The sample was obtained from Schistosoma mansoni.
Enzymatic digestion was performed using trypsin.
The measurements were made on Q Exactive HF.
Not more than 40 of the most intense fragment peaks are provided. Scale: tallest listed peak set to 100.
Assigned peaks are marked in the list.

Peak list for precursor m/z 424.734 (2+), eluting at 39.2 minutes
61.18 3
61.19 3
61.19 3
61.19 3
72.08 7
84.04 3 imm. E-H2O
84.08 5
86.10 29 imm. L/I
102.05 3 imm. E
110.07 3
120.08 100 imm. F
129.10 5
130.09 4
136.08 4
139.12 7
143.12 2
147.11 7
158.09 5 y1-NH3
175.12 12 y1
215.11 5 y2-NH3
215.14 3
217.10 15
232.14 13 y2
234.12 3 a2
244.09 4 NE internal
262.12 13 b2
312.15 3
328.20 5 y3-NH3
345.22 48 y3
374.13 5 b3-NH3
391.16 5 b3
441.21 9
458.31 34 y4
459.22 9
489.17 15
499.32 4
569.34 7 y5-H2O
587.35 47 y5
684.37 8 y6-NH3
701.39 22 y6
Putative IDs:
#1 FNEILGR (prob. 99%)
Mods: none
Molecular formula: C38H61N11O11
Cleavages seen: 6 of 6
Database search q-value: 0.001
Species: Schistosoma mansoni
Order taken from the database: none